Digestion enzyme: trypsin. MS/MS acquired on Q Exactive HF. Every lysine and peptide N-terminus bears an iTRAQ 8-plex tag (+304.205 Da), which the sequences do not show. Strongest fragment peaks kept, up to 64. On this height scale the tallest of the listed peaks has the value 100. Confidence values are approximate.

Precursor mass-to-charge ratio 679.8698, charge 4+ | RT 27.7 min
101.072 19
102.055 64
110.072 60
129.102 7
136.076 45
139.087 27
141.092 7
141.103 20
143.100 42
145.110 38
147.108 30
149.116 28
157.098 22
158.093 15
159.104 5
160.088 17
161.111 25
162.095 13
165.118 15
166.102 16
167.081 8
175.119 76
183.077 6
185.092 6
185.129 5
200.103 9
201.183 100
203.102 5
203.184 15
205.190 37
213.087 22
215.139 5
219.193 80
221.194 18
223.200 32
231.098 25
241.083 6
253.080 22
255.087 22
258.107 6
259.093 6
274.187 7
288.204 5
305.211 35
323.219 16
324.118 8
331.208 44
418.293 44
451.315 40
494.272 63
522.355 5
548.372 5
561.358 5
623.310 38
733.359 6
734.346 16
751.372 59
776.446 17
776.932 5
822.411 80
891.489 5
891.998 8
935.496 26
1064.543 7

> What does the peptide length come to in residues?
The peptide is 19 residues long.

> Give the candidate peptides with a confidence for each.
LGKVDATEETELAQEYGVR (high, 99%)

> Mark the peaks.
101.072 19 Q immonium
102.055 64 E immonium
110.072 60 unknown
129.102 7 unknown
136.076 45 Y immonium
139.087 27 unknown
141.092 7 unknown
141.103 20 unknown
143.100 42 unknown
145.110 38 unknown
147.108 30 unknown
149.116 28 unknown
157.098 22 unknown
158.093 15 y1-17
159.104 5 unknown
160.088 17 unknown
161.111 25 unknown
162.095 13 unknown
165.118 15 unknown
166.102 16 unknown
167.081 8 unknown
175.119 76 y1
183.077 6 unknown
185.092 6 unknown
185.129 5 unknown
200.103 9 unknown
201.183 100 unknown
203.102 5 unknown
203.184 15 unknown
205.190 37 unknown
213.087 22 unknown
215.139 5 unknown
219.193 80 unknown
221.194 18 unknown
223.200 32 unknown
231.098 25 unknown
241.083 6 unknown
253.080 22 unknown
255.087 22 unknown
258.107 6 unknown
259.093 6 unknown
274.187 7 y2
288.204 5 unknown
305.211 35 tag ion
323.219 16 unknown
324.118 8 unknown
331.208 44 y3
418.293 44 b1
451.315 40 unknown
494.272 63 y4
522.355 5 unknown
548.372 5 unknown
561.358 5 b5^2+
623.310 38 y5
733.359 6 y6-18
734.346 16 y6-17
751.372 59 y6
776.446 17 b9^2+
776.932 5 unknown
822.411 80 y7
891.489 5 b11^2+
891.998 8 b11^2+ isotope
935.496 26 y8
1064.543 7 y9

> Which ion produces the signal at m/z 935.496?
The signal at m/z 935.496 is annotated y8: the last 8 residues (LAQEYGVR), charge 1+.

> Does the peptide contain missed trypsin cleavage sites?
Uncut after K3; total 1.

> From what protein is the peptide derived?
Protein disulfide-isomerase (A0A3Q1E912), residues 78 to 96.